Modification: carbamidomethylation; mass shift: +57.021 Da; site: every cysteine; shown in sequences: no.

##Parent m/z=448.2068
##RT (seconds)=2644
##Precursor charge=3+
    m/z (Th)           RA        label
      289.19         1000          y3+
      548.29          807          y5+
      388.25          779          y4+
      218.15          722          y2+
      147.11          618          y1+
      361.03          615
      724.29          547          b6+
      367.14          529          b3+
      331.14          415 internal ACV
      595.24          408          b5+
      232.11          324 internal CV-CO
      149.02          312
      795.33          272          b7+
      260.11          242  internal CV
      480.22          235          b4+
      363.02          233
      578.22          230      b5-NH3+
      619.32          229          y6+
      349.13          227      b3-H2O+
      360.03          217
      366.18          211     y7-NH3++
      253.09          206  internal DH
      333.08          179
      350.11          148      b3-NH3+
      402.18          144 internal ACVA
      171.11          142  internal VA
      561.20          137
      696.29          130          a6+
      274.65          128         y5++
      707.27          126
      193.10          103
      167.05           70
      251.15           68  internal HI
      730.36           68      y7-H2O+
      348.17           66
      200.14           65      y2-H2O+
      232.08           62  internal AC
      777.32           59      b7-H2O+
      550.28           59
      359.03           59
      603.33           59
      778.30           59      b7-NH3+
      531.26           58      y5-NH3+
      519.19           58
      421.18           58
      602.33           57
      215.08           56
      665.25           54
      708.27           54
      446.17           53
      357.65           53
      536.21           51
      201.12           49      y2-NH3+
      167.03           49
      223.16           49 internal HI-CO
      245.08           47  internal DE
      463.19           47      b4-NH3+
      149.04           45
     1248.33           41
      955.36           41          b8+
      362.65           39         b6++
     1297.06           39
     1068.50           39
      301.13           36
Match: NDHIDEACVAAK [99%]
Mods: only the fixed ones
Calculated mass: 1341.5983 Da
Error: +0.2 ppm
Explained intensity: 76%
Bonds covered: 9 of 11
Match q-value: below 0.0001
Taxon: Bdellovibrio bacteriovorus
Order not fixed by the main ion series: N1-H3

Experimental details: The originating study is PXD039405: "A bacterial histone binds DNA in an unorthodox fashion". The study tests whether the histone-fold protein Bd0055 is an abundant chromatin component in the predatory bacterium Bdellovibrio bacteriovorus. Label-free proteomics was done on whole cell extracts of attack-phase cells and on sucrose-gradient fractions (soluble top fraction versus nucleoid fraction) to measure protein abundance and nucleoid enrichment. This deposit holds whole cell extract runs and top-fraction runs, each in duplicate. Experimental condition: organism: Bdellovibrio bacteriovorus; material: cells; extract: whole cell extract; method: Q Exactive, HCD, 120 min gradient. The peptides come from proteins digested with trypsin. Fragmentation: HCD.